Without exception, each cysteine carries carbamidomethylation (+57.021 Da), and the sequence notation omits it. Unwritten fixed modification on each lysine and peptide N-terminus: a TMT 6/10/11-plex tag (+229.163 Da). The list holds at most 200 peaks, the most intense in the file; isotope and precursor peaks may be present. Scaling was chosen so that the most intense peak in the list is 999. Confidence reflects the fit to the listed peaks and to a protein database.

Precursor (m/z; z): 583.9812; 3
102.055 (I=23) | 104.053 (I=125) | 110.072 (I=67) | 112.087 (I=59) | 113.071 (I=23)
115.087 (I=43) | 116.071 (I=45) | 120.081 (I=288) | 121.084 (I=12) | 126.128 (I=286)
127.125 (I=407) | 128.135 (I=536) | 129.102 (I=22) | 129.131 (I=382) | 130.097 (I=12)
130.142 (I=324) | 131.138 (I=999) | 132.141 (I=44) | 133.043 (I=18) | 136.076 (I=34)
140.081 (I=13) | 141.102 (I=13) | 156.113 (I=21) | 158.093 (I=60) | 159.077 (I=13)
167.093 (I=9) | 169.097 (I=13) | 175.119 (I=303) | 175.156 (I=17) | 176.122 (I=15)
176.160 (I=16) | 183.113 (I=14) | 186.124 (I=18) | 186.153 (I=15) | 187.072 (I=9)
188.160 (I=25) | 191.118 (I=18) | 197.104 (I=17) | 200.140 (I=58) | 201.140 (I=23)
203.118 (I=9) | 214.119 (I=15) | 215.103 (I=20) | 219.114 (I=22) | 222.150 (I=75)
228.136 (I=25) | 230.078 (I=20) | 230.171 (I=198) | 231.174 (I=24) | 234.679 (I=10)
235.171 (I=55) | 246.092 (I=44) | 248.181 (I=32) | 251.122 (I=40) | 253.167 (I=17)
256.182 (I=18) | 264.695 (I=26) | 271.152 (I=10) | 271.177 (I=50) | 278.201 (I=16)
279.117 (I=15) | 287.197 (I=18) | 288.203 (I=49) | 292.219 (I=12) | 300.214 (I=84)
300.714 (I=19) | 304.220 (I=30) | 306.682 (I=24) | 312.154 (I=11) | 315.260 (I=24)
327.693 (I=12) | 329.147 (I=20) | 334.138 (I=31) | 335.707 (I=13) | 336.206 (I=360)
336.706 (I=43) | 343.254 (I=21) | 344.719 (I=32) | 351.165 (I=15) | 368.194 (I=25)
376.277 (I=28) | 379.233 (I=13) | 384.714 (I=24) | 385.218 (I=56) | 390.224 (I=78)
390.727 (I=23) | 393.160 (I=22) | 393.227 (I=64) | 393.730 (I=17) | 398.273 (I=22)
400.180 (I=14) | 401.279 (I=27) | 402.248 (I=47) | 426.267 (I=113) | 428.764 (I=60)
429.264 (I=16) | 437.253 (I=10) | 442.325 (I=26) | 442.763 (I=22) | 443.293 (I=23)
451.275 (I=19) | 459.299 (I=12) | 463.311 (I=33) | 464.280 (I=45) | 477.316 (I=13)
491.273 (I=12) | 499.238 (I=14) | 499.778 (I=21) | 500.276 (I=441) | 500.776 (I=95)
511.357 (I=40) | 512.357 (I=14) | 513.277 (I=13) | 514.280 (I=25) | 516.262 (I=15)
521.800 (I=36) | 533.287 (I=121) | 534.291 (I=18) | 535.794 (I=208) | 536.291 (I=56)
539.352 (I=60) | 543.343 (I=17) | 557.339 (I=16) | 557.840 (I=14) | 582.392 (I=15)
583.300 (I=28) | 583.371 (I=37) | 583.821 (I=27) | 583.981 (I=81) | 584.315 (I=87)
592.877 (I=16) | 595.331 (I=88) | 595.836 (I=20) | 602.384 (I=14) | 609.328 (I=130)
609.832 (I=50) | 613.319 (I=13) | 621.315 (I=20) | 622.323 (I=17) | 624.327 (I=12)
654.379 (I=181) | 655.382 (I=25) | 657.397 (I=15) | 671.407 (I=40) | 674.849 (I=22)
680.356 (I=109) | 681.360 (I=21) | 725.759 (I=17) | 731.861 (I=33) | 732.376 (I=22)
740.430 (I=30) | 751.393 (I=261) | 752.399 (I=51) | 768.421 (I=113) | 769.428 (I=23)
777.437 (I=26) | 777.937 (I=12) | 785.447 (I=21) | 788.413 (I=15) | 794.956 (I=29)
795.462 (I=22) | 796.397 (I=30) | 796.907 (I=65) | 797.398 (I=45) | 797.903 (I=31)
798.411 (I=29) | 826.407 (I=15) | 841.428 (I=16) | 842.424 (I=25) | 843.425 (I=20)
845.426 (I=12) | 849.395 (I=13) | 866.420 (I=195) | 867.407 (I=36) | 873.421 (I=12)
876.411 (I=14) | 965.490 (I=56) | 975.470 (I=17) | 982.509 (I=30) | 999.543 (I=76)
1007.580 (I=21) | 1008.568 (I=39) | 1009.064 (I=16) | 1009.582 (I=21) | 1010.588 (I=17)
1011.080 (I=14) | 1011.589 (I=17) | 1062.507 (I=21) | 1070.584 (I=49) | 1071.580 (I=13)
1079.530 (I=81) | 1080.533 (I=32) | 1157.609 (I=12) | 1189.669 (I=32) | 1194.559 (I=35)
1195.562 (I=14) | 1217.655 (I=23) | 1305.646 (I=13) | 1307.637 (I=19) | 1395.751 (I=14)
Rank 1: GRIDNVDAFMNIR, probability 99%
PTMs: only the fixed ones | Molecular formula: C72[13C]4H125N22[15N]O22S | Cleavages seen: 12 of 12 | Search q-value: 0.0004 | From protein: U7 snRNA-associated Sm-like protein LSm10 (Lsm10, Q8QZX5) | Species: Mus musculus
Marked peaks: 104.053 immonium M; 112.087 immonium R-NH3; 120.081 immonium F; 121.084 immonium F 13C; 126.128 reporter; 127.125 reporter; 128.135 reporter; 129.131 reporter; 130.142 reporter; 131.138 reporter; 132.141 reporter 13C; 158.093 y1-NH3; 159.077 int(DA-CO); 175.119 y1; 176.122 y1 13C; 186.124 int(NV-CO); 187.072 int(DA); 191.118 int(AF-CO); 200.140 int(NI-CO); 214.119 int(NV); 215.103 int(VD); 219.114 int(AF); 222.150 b2^2; 228.136 int(NI); 230.078 int(DN); 230.171 intact tag; 231.174 intact tag 13C; 246.092 int(MN); 251.122 int(FM-CO); 271.177 y2-NH3; 279.117 int(FM); 288.203 y2; 327.693 b4-NH3^2; 329.147 int(DNV); 334.138 int(DAF); 336.206 b4^2; 336.706 b4^2 13C; 384.714 b5-NH3^2; 385.218 y3-NH3; 393.160 int(FMN); 393.227 b5^2; 393.730 b5^2 13C; 400.180 int(NVDA); 402.248 y3; 426.267 b2-NH3; 442.763 b6^2; 443.293 b2; 491.273 b7-H2O^2; 500.276 b7^2; 500.776 b7^2 13C; 516.262 y4-NH3; 533.287 y4; 534.291 y4 13C; 535.794 b8^2; 536.291 b8^2 13C; 539.352 b3-NH3; 583.981 prec^3; 584.315 prec^3 13C; 609.328 b9^2; 609.832 b9^2 13C; 654.379 b4-NH3; 655.382 b4-NH3 13C; 671.407 b4; 674.849 b10^2; 680.356 y5; 681.360 y5 13C; 732.376 y12^2; 751.393 y6; 752.399 y6 13C; 768.421 b5-NH3; 769.428 b5-NH3 13C; 785.447 b5; 788.413 b12^2; 849.395 y7-NH3; 866.420 y7; 965.490 y8; 982.509 b7-NH3; 999.543 b7; 1062.507 y9-NH3; 1070.584 b8; 1071.580 b8 13C; 1079.530 y9; 1080.533 y9 13C; 1194.559 y10; 1195.562 y10 13C; 1217.655 b9; 1307.637 y11

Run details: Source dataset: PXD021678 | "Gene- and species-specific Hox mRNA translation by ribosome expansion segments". Biological source: Mus musculus. Recorded for this sample: strain: C3H/10T1/2; material: cell lysate; extract: 4xS1m aptamer RNA pulldown, RNase A eluate. Protease used: trypsin. MS/MS on LTQ Orbitrap Elite, fragmentation by HCD.